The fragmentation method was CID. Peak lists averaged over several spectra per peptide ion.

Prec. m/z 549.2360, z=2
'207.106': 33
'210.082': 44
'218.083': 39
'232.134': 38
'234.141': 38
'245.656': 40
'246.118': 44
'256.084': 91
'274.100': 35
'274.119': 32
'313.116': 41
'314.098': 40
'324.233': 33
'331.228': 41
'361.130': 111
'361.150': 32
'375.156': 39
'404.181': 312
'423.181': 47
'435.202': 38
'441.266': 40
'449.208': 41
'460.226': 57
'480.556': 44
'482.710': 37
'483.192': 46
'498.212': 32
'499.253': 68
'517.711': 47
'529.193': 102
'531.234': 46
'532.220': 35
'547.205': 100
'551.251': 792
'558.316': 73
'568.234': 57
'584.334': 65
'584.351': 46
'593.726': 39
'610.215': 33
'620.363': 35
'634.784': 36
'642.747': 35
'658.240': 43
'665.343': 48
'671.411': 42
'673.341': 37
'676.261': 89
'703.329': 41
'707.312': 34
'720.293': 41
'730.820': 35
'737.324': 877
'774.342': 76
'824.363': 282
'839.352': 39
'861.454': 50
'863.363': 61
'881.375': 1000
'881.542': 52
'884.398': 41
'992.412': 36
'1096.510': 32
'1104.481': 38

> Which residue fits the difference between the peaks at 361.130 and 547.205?
Here the gap is 186.075, a match for tryptophan (W) with its residue mass of 186.079.

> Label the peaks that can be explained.
232.134: y2+ | 246.118: internal-SW-CO | 256.084: b3-H2O+ | 274.100: b3+ | 274.119: internal-SW | 361.130: b4+ | 404.181: y4+ | 482.710: y9-H2O++ | 483.192: y9-NH3++ | 529.193: b5-H2O+ | 547.205: b5+ | 551.251: y5+ | 676.261: b6-H2O+ | 720.293: y6-NH3+ | 737.324: y6+ | 824.363: y7+ | 863.363: y8-H2O+ | 881.375: y8+

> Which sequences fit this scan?
DTGSWFDGGR - very high, 99%

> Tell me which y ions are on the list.
y2, y4, y5, y6, y7 and y8.

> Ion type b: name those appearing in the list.
b3, b4 and b5.